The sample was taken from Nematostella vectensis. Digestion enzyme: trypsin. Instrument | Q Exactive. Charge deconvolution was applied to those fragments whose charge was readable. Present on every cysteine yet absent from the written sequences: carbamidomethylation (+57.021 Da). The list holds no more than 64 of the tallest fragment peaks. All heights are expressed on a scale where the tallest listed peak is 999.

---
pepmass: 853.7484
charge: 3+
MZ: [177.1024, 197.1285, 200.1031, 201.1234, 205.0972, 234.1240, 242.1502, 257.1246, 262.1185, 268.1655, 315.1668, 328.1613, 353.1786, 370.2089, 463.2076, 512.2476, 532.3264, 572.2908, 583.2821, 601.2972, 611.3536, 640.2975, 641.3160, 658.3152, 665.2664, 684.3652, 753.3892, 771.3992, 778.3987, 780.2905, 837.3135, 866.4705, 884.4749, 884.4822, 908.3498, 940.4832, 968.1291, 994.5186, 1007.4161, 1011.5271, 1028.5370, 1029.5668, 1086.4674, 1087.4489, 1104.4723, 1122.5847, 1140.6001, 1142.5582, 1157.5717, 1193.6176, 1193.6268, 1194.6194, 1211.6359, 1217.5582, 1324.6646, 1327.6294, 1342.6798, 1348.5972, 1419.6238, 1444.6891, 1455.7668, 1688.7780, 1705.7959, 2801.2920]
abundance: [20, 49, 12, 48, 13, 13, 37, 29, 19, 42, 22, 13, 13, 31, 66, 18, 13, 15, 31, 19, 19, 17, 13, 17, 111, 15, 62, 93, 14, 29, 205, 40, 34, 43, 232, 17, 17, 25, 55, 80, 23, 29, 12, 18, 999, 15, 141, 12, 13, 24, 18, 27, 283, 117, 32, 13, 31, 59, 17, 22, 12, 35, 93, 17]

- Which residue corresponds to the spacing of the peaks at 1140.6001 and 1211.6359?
  The observed gap, 71.0358, agrees with the residue mass of alanine (A), 71.0371.

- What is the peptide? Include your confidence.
  TVGGGSAAGILQQAMLPVAGDSDCQR, 0.99

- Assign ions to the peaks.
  {"y3": 463.2076, "y5": 665.2664, "y6": 780.2905, "y7": 837.3135, "y8": 908.3498, "y9": 1007.4161, "y10": 1104.4723, "y11": 1217.5582, "y12": 1348.5972, "y13": 1419.6238, "b2": 201.1234, "b4": 315.1668, "b8": 601.2972, "b9": 658.3152, "b10": 771.3992, "b11": 884.4822, "b13": 1140.6001, "b14": 1211.6359, "b15": 1342.6798, "b16": 1455.7668, "y10-H2O": 1086.4674, "y10-NH3": 1087.4489, "b7-H2O": 512.2476, "b8-H2O": 583.2821, "b10-H2O": 753.3892, "b11-H2O": 866.4705, "b13-H2O": 1122.5847, "b14-H2O": 1193.6268, "b14-NH3": 1194.6194, "b15-H2O": 1324.6646, "internal-PV": 197.1285, "internal-QA": 200.1031, "internal-LQ": 242.1502, "internal-QQ": 257.1246, "internal-PVA": 268.1655, "internal-QQA": 328.1613, "internal-LQQ": 370.2089}

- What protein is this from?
  Peptidase S1 domain-containing protein (NEMVEDRAFT_v1g105779, A7S5Y0), residues 133 to 158.